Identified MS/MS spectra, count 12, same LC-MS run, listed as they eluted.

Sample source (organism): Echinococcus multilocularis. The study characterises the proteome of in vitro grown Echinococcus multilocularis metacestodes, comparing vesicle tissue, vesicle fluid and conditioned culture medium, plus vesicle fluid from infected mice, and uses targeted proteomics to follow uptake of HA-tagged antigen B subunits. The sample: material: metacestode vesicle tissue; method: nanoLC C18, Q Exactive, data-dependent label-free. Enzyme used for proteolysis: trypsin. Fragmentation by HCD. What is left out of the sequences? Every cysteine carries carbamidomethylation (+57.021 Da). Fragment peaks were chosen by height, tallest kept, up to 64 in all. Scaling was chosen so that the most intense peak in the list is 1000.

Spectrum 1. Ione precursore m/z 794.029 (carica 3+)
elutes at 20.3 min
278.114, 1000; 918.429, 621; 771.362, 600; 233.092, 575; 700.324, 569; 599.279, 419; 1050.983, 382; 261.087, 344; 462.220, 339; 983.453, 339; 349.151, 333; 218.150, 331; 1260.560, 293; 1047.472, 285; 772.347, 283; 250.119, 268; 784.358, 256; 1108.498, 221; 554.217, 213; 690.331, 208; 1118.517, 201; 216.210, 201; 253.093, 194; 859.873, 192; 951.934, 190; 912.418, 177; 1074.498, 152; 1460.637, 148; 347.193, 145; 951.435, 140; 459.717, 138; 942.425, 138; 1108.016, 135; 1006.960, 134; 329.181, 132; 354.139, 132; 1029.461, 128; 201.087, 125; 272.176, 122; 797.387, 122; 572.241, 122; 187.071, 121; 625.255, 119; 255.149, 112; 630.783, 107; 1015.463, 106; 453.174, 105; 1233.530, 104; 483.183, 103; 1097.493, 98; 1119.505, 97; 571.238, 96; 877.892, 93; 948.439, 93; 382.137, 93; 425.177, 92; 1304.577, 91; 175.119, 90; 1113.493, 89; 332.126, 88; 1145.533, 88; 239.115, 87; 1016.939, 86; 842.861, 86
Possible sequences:
* YNAQGRPTGEADAEFATHDEAK picked at isotope +2: 0.99
Ion assignments: 187.071 [int GE]; 201.087 [int EA]; 218.150 [y2]; 239.115 [int TH]; 250.119 [a2]; 253.093 [int HD]; 261.087 [b2-NH3]; 278.114 [b2]; 329.181 [y3-H2O]; 332.126 [b3-NH3]; 347.193 [y3]; 349.151 [b3]; 354.139 [int THD]; 382.137 [int HDE]; 425.177 [int ATHD]; 453.174 [int HDEA]; 459.717 [y8^2]; 462.220 [y4]; 483.183 [int THDE]; 571.238 [int PTGEAD]; 572.241 [int PTGEAD isotope]; 599.279 [y5]; 630.783 [b12^2]; 690.331 [b6]; 700.324 [y6]; 771.362 [y7]; 918.429 [y8]; 942.425 [y18-H2O^2]; 951.435 [y18^2]; 951.934 [y18^2 isotope]; 1015.463 [y19^2]; 1029.461 [y9-H2O]; 1047.472 [y9]; 1050.983 [y20^2]; 1074.498 [b10]; 1118.517 [y10]; 1145.533 [b11]; 1233.530 [y11]; 1260.560 [b12]; 1304.577 [y12]; 1460.637 [b14]

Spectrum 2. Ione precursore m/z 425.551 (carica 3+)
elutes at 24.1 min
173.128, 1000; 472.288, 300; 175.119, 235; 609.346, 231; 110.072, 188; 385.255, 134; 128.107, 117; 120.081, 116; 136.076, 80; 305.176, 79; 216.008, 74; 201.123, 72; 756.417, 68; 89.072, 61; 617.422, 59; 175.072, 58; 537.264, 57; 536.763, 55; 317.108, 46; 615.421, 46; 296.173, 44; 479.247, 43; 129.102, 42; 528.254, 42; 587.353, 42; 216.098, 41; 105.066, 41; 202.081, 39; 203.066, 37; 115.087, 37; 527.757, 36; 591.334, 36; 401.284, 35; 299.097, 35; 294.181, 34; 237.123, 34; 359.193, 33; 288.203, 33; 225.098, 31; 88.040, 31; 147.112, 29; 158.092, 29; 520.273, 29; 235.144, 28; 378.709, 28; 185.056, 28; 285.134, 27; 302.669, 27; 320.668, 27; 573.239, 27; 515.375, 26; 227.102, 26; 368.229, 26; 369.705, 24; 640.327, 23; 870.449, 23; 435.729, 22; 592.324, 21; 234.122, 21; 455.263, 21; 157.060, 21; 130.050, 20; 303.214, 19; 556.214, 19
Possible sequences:
* SIDSNFHSPIR picked at isotope +2: 0.99
Ion assignments: 88.040 [D immonium]; 110.072 [H immonium]; 120.081 [F immonium]; 158.092 [y1-NH3]; 173.128 [a2]; 175.072 [int DS-CO]; 175.119 [y1]; 185.056 [int DS-H2O]; 201.123 [b2]; 202.081 [int SN]; 203.066 [int DS]; 225.098 [int HS]; 285.134 [int FH]; 288.203 [y2]; 296.173 [y5-H2O^2]; 299.097 [int DSN-H2O]; 305.176 [y5^2]; 317.108 [int DSN]; 368.229 [y3-NH3]; 369.705 [y6-H2O^2]; 378.709 [y6^2]; 385.255 [y3]; 435.729 [y7^2]; 455.263 [y4-NH3]; 472.288 [y4]; 479.247 [y8^2]; 527.757 [y9-H2O^2]; 528.254 [y9-NH3^2]; 536.763 [y9^2]; 537.264 [y9^2 isotope]; 591.334 [y5-H2O]; 592.324 [y5-NH3]; 609.346 [y5]; 756.417 [y6]; 870.449 [y7]

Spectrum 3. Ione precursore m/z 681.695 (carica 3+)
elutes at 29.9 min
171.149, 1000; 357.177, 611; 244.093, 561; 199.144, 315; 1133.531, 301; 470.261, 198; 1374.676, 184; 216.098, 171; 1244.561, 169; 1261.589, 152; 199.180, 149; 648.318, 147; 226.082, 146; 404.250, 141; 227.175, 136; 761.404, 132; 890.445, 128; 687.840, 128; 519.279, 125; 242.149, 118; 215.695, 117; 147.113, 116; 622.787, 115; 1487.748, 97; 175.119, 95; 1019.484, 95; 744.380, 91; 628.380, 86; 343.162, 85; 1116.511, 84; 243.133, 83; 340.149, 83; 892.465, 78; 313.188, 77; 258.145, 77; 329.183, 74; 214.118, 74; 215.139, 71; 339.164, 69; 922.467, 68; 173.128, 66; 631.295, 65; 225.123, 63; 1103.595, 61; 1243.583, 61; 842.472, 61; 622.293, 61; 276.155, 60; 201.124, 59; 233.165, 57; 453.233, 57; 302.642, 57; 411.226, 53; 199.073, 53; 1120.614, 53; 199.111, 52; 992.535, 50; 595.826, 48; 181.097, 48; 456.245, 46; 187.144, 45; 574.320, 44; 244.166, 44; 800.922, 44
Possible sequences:
* VVNELLLQNEEIEDKEK picked at isotope +1: 0.99
Ion assignments: 147.113 [y1]; 171.149 [a2]; 199.144 [b2]; 199.180 [int LL-CO]; 214.118 [int VN]; 215.139 [int EL-CO]; 216.098 [int NE-CO]; 225.123 [int EL-H2O]; 226.082 [int NE-H2O]; 227.175 [int LL]; 242.149 [int LQ]; 243.133 [int EL]; 244.093 [int NE]; 258.145 [y2-H2O]; 276.155 [y2]; 313.188 [b3]; 339.164 [int NEL-H2O]; 343.162 [int VNE]; 357.177 [int NEL]; 404.250 [y3]; 456.245 [int VNEL]; 470.261 [int NELL]; 519.279 [y4]; 622.293 [y10-H2O^2]; 622.787 [y10-NH3^2]; 631.295 [y10^2]; 648.318 [y5]; 687.840 [y11^2]; 744.380 [y12^2]; 761.404 [y6]; 800.922 [y13^2]; 890.445 [y7]; 922.467 [y15^2]; 1019.484 [y8]; 1116.511 [y9-NH3]; 1133.531 [y9]; 1243.583 [y10-H2O]; 1244.561 [y10-NH3]; 1261.589 [y10]; 1374.676 [y11]; 1487.748 [y12]

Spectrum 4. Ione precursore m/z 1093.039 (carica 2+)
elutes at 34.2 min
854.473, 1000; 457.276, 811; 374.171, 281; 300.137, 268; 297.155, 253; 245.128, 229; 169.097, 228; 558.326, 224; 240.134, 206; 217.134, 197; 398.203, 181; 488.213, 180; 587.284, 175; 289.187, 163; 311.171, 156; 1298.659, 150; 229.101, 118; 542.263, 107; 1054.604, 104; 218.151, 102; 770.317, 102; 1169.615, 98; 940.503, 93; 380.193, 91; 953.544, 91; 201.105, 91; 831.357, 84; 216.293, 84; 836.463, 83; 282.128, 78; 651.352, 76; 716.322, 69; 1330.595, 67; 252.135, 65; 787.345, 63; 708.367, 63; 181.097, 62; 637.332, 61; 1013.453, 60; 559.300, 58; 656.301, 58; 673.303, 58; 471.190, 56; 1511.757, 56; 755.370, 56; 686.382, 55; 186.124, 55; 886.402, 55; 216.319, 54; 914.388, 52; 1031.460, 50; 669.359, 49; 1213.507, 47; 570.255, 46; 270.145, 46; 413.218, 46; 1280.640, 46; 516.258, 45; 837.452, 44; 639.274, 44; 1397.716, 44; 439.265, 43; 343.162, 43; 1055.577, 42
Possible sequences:
* MPAPFENVEDTVPAQTPAAAK picked at isotope +1: 0.99
Ion assignments: 169.097 [int PA]; 201.105 [a2]; 217.134 [int PF-CO]; 218.151 [y2]; 229.101 [b2]; 240.134 [int PAA]; 245.128 [int PF]; 252.135 [int TPA-H2O]; 270.145 [int TPA]; 282.128 [b3-H2O]; 289.187 [y3]; 297.155 [int PAQ]; 300.137 [b3]; 311.171 [int PAAA]; 343.162 [int ENV]; 374.171 [int PFE]; 398.203 [int PAQT]; 413.218 [int PAPF]; 457.276 [y5]; 488.213 [int PFEN]; 542.263 [int PAPFE]; 558.326 [y6]; 587.284 [int PFENV]; 656.301 [int PAPFEN]; 669.359 [y7-NH3]; 673.303 [b6]; 686.382 [y7]; 716.322 [int PFENVE]; 770.317 [b7-NH3]; 787.345 [b7]; 836.463 [y9-H2O]; 837.452 [y9-NH3]; 854.473 [y9]; 886.402 [b8]; 953.544 [y10]; 1169.615 [y12]; 1213.507 [b11-H2O]; 1280.640 [y13-H2O]; 1298.659 [y13]; 1330.595 [b12]; 1397.716 [y14]; 1511.757 [y15]

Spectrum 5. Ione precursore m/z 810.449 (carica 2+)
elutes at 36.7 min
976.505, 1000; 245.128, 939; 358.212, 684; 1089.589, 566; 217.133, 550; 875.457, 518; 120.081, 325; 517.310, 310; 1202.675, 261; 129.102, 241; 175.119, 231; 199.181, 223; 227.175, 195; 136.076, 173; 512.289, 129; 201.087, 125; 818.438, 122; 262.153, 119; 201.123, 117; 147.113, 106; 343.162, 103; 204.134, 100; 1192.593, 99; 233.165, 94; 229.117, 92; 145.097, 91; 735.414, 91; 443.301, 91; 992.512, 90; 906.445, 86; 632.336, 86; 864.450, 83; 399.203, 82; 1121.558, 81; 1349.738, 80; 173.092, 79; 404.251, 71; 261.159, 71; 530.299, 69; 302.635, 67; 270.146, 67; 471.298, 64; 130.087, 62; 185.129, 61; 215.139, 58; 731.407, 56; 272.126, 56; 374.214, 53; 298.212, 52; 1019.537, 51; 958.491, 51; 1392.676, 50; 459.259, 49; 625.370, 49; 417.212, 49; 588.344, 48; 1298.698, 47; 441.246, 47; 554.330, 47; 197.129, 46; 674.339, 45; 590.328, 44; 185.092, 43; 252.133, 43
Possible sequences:
* TAPFLITGSVDQTIR picked at isotope +1: 0.99
Ion assignments: 120.081 [F immonium]; 145.097 [a2]; 173.092 [b2]; 175.119 [y1]; 197.129 [int IT-H2O]; 199.181 [int LI-CO]; 215.139 [int IT]; 217.133 [int PF-CO]; 227.175 [int LI]; 233.165 [int FL-CO]; 245.128 [int PF]; 252.133 [b3-H2O]; 261.159 [int FL]; 270.146 [b3]; 343.162 [int VDQ]; 358.212 [int PFL]; 399.203 [b4-H2O]; 417.212 [b4]; 471.298 [int PFLI]; 512.289 [b5-H2O]; 517.310 [y4]; 530.299 [b5]; 625.370 [b6-H2O]; 632.336 [y5]; 731.407 [y6]; 818.438 [y7]; 875.457 [y8]; 958.491 [y9-H2O]; 976.505 [y9]; 1089.589 [y10]; 1202.675 [y11]; 1349.738 [y12]

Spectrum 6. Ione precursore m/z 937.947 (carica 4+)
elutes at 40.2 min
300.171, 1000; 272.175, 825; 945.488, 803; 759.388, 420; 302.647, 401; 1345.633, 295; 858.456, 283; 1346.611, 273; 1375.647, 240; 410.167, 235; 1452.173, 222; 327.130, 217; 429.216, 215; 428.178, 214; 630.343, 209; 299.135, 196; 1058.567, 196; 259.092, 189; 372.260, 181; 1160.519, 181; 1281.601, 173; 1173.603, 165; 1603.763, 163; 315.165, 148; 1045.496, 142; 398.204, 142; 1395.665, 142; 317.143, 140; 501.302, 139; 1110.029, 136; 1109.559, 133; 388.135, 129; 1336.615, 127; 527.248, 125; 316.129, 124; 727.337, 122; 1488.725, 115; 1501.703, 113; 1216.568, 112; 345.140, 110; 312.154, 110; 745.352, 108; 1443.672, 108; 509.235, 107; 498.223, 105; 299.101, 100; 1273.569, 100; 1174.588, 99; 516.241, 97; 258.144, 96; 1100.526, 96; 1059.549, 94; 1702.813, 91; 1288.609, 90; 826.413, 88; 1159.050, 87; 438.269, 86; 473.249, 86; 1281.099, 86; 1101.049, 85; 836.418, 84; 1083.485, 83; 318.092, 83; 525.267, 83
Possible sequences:
* LWESQTVNVEEDVEEEKVDLSDDISVEEEKPK picked at isotope +2: 0.98
Ion assignments: 258.144 [int EK]; 259.092 [int EE]; 272.175 [a2]; 299.135 [int SQT-H2O]; 300.171 [b2]; 315.165 [int TVN]; 316.129 [int WE]; 317.143 [int SQT]; 318.092 [int SDD]; 327.130 [int ESQ-H2O]; 345.140 [int ESQ]; 372.260 [y3]; 388.135 [int EEE]; 429.216 [b3]; 473.249 [y8^2]; 501.302 [y4]; 516.241 [b4]; 630.343 [y5]; 727.337 [b6-H2O]; 745.352 [b6]; 759.388 [y6]; 826.413 [b7-H2O]; 858.456 [y7]; 945.488 [y8]; 1058.567 [y9]; 1100.526 [y19-H2O^2]; 1159.050 [y20^2]; 1173.603 [y10]; 1216.568 [y21^2]; 1281.099 [y22^2]; 1281.601 [y22^2 isotope]; 1288.609 [y11]; 1336.615 [b23-NH3^2]; 1345.633 [y23^2]; 1375.647 [y12]; 1443.672 [y25-NH3^2]; 1452.173 [y25^2]; 1488.725 [y13]; 1501.703 [y26^2]; 1603.763 [y14]; 1702.813 [y15]

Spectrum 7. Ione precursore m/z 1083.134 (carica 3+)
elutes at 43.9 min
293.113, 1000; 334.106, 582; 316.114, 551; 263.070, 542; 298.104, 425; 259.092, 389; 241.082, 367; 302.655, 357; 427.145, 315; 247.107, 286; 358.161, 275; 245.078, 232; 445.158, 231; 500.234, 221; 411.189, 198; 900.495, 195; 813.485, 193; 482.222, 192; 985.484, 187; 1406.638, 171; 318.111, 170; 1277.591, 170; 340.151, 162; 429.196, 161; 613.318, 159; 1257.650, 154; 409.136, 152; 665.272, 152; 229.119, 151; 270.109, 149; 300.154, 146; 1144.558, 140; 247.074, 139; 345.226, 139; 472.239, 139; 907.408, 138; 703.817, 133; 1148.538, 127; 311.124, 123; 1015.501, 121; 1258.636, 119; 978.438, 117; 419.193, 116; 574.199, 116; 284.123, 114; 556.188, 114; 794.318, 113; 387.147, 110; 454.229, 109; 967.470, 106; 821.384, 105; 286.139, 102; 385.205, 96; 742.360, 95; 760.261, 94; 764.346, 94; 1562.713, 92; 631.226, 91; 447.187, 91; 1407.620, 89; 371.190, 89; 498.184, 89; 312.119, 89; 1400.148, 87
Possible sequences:
* EDLAALEKDYEEVGIDSVEAEGEEEGEEY picked at isotope +1: 0.90
Ion assignments: 245.078 [b2]; 286.139 [int EVG]; 293.113 [y2-H2O]; 298.104 [int EGE-H2O]; 300.154 [int DLA]; 311.124 [y2]; 316.114 [int EGE]; 340.151 [b3-H2O]; 358.161 [b3]; 371.190 [int DLAA]; 385.205 [int AALE]; 387.147 [int EAEG]; 411.189 [b4-H2O]; 429.196 [b4]; 445.158 [int EGEE]; 472.239 [a5]; 482.222 [b5-H2O]; 500.234 [b5]; 613.318 [b6]; 703.817 [b12^2]; 742.360 [b7]; 967.470 [b9-H2O]; 985.484 [b9]; 1148.538 [b10]; 1277.591 [b11]; 1406.638 [b12]; 1562.713 [b14]

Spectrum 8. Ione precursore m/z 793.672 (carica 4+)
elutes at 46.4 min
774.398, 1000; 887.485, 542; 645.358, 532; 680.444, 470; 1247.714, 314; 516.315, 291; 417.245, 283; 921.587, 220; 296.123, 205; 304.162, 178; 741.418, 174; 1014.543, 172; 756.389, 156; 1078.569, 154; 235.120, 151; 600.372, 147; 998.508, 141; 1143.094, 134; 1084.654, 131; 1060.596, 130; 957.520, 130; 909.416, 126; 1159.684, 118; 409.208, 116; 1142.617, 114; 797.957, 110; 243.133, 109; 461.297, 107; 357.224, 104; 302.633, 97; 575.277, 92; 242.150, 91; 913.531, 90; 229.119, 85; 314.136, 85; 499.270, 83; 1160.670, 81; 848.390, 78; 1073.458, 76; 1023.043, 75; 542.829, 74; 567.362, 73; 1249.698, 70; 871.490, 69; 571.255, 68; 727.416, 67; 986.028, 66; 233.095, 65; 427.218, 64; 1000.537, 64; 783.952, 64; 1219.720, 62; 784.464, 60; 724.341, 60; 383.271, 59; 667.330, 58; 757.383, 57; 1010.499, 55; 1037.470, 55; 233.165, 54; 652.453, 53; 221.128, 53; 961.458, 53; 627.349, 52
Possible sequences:
* SLRPLLIQYYPHIFGDGGQQLEEVLER picked at isotope +1: 0.98
Ion assignments: 229.119 [int EV]; 235.120 [int PH]; 242.150 [int IQ]; 243.133 [int LE]; 304.162 [y2]; 357.224 [b3]; 417.245 [y3]; 461.297 [b8^2]; 499.270 [y8-H2O^2]; 516.315 [y4]; 542.829 [b9^2]; 567.362 [b5]; 627.349 [y5-H2O]; 645.358 [y5]; 652.453 [a6]; 680.444 [b6]; 741.418 [b12^2]; 756.389 [y6-H2O]; 774.398 [y6]; 797.957 [b13^2]; 871.490 [b14^2]; 887.485 [y7]; 921.587 [b8]; 957.520 [b16^2]; 986.028 [b17^2]; 998.508 [y8-NH3]; 1014.543 [b18^2]; 1078.569 [b19^2]; 1084.654 [b9]; 1219.720 [a10]; 1247.714 [b10]

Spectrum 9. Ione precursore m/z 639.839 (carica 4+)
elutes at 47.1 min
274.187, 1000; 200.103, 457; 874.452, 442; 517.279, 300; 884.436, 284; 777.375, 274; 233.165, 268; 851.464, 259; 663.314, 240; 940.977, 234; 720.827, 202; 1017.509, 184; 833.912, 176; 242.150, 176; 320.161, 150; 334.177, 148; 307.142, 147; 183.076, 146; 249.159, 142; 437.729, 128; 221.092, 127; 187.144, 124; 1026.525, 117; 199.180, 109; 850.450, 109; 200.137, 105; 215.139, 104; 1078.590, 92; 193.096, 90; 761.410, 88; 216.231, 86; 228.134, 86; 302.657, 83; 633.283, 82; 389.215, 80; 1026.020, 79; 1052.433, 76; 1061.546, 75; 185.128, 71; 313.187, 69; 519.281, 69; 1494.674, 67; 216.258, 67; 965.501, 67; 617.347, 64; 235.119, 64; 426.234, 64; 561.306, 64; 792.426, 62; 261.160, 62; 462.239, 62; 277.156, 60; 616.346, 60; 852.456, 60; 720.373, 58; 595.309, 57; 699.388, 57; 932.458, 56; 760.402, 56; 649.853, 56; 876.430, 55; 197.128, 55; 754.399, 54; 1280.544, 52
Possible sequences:
* VGYLAGILTLLDNGHRIDEDDVR picked at isotope +2: 0.99
Ion assignments: 242.150 [int LAG]; 274.187 [y2]; 320.161 [b3]; 334.177 [int GYL]; 389.215 [y3]; 561.306 [b6]; 633.283 [y5]; 663.314 [y11^2]; 720.827 [y12^2]; 777.375 [y13^2]; 833.912 [y14^2]; 884.436 [y15^2]; 932.458 [y16-NH3^2]; 940.977 [y16^2]; 1026.020 [y18^2]; 1026.525 [y18^2 isotope]; 1061.546 [y19^2]

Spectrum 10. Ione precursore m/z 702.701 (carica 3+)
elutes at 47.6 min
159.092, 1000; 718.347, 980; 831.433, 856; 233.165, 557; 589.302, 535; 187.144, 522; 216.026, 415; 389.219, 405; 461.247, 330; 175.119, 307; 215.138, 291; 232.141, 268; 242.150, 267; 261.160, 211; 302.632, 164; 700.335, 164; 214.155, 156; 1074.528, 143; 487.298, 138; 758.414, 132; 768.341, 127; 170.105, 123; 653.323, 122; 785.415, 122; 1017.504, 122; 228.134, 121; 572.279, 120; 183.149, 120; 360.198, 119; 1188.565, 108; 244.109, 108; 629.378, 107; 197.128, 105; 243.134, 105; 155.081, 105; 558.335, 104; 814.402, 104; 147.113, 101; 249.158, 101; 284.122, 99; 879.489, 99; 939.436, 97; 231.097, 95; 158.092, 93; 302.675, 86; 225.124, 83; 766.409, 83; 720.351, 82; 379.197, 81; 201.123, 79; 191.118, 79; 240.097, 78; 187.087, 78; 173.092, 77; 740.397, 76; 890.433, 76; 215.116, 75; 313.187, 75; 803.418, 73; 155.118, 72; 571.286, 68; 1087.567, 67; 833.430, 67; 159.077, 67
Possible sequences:
* FIQLATELNGWLEQTQGR picked at isotope +2: 0.99
Ion assignments: 155.081 [int AT-H2O]; 158.092 [y1-NH3]; 159.092 [W immonium]; 173.092 [int AT]; 175.119 [y1]; 214.155 [int IQ-CO]; 215.116 [y2-NH3]; 215.138 [int EL-CO]; 225.124 [int EL-H2O]; 228.134 [int LN]; 231.097 [int TE]; 232.141 [y2]; 233.165 [a2]; 242.150 [int IQ]; 243.134 [int EL]; 244.109 [int GW]; 261.160 [b2]; 313.187 [int QLA]; 360.198 [y3]; 389.219 [b3]; 461.247 [y4]; 571.286 [y5-H2O]; 572.279 [y5-NH3]; 589.302 [y5]; 700.335 [y6-H2O]; 718.347 [y6]; 785.415 [b7-H2O]; 803.418 [b7]; 814.402 [y7-NH3]; 831.433 [y7]; 1017.504 [y8]; 1074.528 [y9]; 1087.567 [b10]; 1188.565 [y10]

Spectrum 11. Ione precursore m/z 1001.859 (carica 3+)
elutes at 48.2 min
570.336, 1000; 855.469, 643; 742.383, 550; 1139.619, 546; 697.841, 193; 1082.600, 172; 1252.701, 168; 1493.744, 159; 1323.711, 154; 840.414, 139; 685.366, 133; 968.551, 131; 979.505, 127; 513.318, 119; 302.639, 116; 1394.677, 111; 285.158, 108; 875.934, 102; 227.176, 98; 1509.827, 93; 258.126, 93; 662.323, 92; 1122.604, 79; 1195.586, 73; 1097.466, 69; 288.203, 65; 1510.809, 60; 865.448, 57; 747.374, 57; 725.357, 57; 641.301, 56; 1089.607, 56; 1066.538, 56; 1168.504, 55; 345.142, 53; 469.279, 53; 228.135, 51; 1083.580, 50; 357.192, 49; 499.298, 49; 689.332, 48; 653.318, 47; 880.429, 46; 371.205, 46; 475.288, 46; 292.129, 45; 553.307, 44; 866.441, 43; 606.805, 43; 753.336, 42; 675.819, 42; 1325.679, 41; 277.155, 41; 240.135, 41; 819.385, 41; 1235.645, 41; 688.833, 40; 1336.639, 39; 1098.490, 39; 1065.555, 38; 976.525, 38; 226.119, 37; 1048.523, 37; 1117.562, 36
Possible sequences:
* LLSSPHMNVSEQAVWALGNIIGDGPQLR picked at isotope +1: 0.99
Ion assignments: 226.119 [int PQ]; 227.176 [b2]; 228.135 [int NI]; 258.126 [int WA]; 277.155 [y5-NH3^2]; 285.158 [int LGN]; 288.203 [y2]; 345.142 [int SEQ]; 357.192 [int AVW]; 513.318 [y4]; 553.307 [y5-NH3]; 570.336 [y5]; 653.318 [b12-H2O^2]; 662.323 [b12^2]; 685.366 [y6]; 688.833 [b13-H2O^2]; 689.332 [b13-NH3^2]; 697.841 [b13^2]; 725.357 [y7-NH3]; 742.383 [y7]; 747.374 [b14^2]; 840.414 [b15^2]; 855.469 [y8]; 875.934 [b16^2]; 880.429 [b8]; 968.551 [y9]; 979.505 [b9]; 1048.523 [b10-H2O]; 1066.538 [b10]; 1082.600 [y10]; 1139.619 [y11]; 1195.586 [b11]; 1252.701 [y12]; 1394.677 [b13]; 1493.744 [b14]; 1509.827 [y14]

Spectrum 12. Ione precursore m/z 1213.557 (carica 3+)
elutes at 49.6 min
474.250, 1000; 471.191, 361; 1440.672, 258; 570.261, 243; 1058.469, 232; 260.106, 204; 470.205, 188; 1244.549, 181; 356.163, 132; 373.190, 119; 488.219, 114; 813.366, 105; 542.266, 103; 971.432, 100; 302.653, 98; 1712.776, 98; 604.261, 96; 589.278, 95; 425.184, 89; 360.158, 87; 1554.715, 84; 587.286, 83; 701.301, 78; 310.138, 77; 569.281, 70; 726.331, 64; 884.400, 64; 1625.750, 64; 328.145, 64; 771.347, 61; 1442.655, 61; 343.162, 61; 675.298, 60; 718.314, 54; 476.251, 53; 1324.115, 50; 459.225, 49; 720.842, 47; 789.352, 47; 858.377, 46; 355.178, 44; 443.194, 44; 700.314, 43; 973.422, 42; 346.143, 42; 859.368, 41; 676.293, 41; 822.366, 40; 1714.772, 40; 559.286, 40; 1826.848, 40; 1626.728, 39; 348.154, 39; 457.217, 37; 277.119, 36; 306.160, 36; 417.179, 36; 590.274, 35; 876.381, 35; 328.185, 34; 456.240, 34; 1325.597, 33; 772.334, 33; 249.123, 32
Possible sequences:
* QMLDVMASNPETFEAFLSANPVWSSASHDPAMR picked at isotope +2: 0.95
* QMLDVMASN(+0.98)PETFEAFLSANPVWSSASHDPAMR picked at isotope +1: 0.05
Deamidation and a 13C precursor both add about 1 Da.
Ion assignments (best match): 249.123 [int TF]; 260.106 [b2]; 277.119 [int FE]; 306.160 [y2]; 328.185 [int LDV]; 346.143 [int DVM]; 348.154 [int FEA]; 355.178 [b3-H2O]; 356.163 [b3-NH3]; 360.158 [int MLD]; 373.190 [b3]; 417.179 [int DVMA]; 456.240 [y4-H2O]; 457.217 [y4-NH3]; 459.225 [int MLDV]; 470.205 [b4-H2O]; 471.191 [b4-NH3]; 474.250 [y4]; 488.219 [b4]; 569.281 [b5-H2O]; 570.261 [b5-NH3]; 587.286 [b5]; 589.278 [y5]; 604.261 [int PETFE]; 675.298 [int PETFEA]; 700.314 [b6-H2O]; 701.301 [b6-NH3]; 718.314 [b6]; 720.842 [y13^2]; 726.331 [y6]; 771.347 [b7-H2O]; 772.334 [b7-NH3]; 789.352 [b7]; 813.366 [y7]; 858.377 [b8-H2O]; 859.368 [b8-NH3]; 876.381 [b8]; 884.400 [y8]; 971.432 [y9]; 973.422 [b9-NH3]; 1058.469 [y10]; 1244.549 [y11]; 1324.115 [y24^2]; 1325.597 [y12-H2O]; 1440.672 [y13]; 1554.715 [y14]; 1625.750 [y15]; 1712.776 [y16]